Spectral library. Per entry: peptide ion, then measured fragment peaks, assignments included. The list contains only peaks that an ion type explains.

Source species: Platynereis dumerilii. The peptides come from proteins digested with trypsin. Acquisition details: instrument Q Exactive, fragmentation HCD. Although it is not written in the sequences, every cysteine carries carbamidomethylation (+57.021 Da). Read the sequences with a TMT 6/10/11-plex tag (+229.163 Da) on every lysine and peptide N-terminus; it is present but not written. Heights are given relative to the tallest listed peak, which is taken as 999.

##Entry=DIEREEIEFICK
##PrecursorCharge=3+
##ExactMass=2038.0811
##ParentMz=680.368
# m/z;height;ion
230.17;999;tag ion
376.28;738;y1
120.08;648;imm F
536.31;598;y2
622.32;380;b8++
796.46;260;y4
649.39;253;y3
847.96;240;y11++
695.86;238;b9++
984.49;224;b6-NH3
501.26;206;b6++
345.20;190;b1
925.50;153;y5
855.44;151;b5-NH3
587.33;115;b3
1243.64;107;b8
752.40;106;b10++
1390.71;100;b9
Confidence in the match: 99%

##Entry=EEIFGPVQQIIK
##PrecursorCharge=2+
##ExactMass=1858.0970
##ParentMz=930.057
# m/z;height;ion
488.26;999;b2
230.17;924;tag ion
376.28;825;y1
601.34;547;b3
805.43;488;b5
748.41;481;b4
489.36;432;y2
359.21;298;b1
1111.71;282;y8
573.34;227;a3
602.44;206;y3
1001.55;193;b7
1257.67;187;b9
460.26;185;a2
1129.61;181;b8
331.22;178;a1
730.50;172;y4
1054.68;162;y7
858.56;138;y5
1370.75;132;b10
973.56;130;a7
720.41;126;a4
120.08;111;imm F
325.19;97;int. PVQ
453.25;82;int. PVQQ
228.13;79;int. VQ
841.53;68;y5-NH3
382.21;62;int. GPVQ
1483.84;59;b11
257.12;58;int. QQ
902.48;55;b6
713.47;51;y4-NH3
200.14;50;int. VQ-CO
Confidence in the match: 99%

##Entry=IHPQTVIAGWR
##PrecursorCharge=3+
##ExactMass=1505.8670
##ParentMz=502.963
# m/z;height;ion
230.17;999;tag ion
480.31;934;b2
343.25;814;b1
802.46;498;y7
175.12;451;y1
110.07;400;imm H
602.34;391;y5
315.26;345;a1
489.26;305;y4
452.32;271;a2
159.09;253;imm W
226.12;226;int. PQ
701.41;209;y6
394.73;173;b5-H2O++
930.51;165;y8
158.09;154;y1-NH3
309.16;146;int. PQT-H2O
913.49;144;y8-NH3
418.22;127;y3
353.22;119;b4++
244.11;111;int. GW
198.12;107;int. PQ-CO
327.17;92;int. PQT
472.23;84;y4-NH3
344.17;81;y2-NH3
401.19;78;y3-NH3
1027.57;63;y9
Confidence in the match: 99%

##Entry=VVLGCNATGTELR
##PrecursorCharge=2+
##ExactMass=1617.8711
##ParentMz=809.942
# m/z;height;ion
230.17;999;tag ion
175.12;352;y1
329.24;337;b1
1290.65;262;y12
428.31;249;b2
288.20;228;y2
301.24;215;a1
1191.58;198;y11
1078.49;194;y10
541.39;116;b3
158.09;78;y1-NH3
872.49;68;b6
943.53;57;b7
271.18;50;y2-NH3
1331.69;48;b11
1044.57;46;b8
400.31;46;a2
1021.47;45;y9
598.41;44;b4
747.39;43;y7
758.44;42;b5
861.44;35;y8
112.09;34;imm R-NH3
133.04;31;imm C(cam)
Confidence in the match: 99%

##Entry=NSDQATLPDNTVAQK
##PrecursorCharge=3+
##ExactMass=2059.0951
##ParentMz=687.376
# m/z;height;ion
230.17;999;tag ion
575.37;916;y3
376.28;663;y1
846.42;560;b6
828.40;422;b6-H2O
745.37;372;b5
546.27;343;b3
959.50;330;b7
674.33;325;b4
504.34;306;y2
674.44;259;y4
327.13;226;int. PDN
1101.61;202;y8
941.49;175;b7-H2O
428.18;111;int. PDNT
818.42;108;a6
931.51;103;a7
717.37;83;a5
344.21;78;b1
775.49;74;y5
889.53;63;y6
Confidence in the match: 99%